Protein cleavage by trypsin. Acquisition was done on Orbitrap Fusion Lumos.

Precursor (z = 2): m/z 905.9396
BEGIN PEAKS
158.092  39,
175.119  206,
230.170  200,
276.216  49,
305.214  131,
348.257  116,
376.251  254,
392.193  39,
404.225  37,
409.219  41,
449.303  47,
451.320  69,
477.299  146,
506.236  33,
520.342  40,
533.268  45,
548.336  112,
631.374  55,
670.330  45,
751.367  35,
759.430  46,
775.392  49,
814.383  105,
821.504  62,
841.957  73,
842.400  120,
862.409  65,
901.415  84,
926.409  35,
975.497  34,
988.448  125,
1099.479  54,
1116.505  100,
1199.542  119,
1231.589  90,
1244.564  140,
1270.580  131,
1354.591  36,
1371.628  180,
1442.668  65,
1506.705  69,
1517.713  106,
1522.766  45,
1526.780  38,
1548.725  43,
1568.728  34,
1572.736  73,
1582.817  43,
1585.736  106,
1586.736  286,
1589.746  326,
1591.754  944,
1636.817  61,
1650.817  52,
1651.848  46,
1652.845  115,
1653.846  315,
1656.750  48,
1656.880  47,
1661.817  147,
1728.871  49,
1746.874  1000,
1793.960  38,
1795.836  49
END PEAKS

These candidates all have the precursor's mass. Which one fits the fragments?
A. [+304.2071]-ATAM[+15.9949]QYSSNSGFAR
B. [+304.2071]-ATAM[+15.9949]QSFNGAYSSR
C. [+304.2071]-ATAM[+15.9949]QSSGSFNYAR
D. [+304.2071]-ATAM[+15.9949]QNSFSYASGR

[+304.2071]-ATAM[+15.9949]QSSGSFNYAR, choice C.

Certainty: 99%
Annotation: [(158.09, "y1-17"), (175.12, "y1"), (305.21, "intact tag"), (348.26, "a1"), (376.25, "b1"), (392.19, "y3-17"), (409.22, "y3"), (449.30, "a2"), (477.30, "b2"), (506.24, "y4-17"), (520.34, "a3"), (548.34, "b3"), (631.37, "b4-64"), (670.33, "y5"), (759.43, "b5-64"), (814.38, "y7"), (901.42, "y8"), (988.45, "y9"), (1099.48, "y10-17"), (1116.51, "y10"), (1199.54, "y11-64"), (1270.58, "y12-64"), (1371.63, "y13-64")]